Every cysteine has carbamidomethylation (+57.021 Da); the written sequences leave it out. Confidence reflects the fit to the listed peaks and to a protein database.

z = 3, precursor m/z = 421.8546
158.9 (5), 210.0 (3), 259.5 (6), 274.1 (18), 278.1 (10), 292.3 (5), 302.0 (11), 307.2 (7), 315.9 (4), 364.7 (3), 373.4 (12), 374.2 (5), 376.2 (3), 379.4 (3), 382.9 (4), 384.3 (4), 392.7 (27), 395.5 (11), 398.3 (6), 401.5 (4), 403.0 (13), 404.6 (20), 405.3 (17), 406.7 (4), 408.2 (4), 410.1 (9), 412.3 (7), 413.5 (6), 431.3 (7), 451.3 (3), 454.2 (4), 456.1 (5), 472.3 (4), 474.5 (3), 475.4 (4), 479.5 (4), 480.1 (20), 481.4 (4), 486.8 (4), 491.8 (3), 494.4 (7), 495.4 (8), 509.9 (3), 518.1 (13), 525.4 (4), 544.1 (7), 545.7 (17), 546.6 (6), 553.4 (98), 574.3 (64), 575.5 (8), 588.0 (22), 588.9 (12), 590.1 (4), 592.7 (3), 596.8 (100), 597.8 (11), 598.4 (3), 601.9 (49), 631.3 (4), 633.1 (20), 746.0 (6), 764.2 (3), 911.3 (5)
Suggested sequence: ASGHFMDDEVR
Probability correct: 0.99
Modifications: none
Chemical formula: C52H78N16O19S
Monoisotopic mass: 1262.5350 Da
Precursor mass error: +5.5 ppm
Intensity explained: 41%
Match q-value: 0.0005
Observed mass: 1262.542 Da
Peak identities: 274.1 y2, 403.0 y3, 518.1 y4, 633.1 y5, 764.2 y6, 911.3 y7, 456.1 y7(2+), 553.4 y9(2+), 596.8 y10(2+), 158.9 b2, 631.3 b6, 431.3 b8(2+), 545.7 b10(2+), 373.4 b7(2+) or y6-H2O(2+)

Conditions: This sample is of Trichococcus patagoniensis origin. Sample details: strain: DSM 18806T; material: cells; treatment: growth at 0 °C; extract: French press lysate, in-gel tryptic digest; fraction: gel slice c. For digestion, trypsin was used. Data were collected with CID fragmentation on LTQ Orbitrap. Fragment tolerance: 0.5 m/z.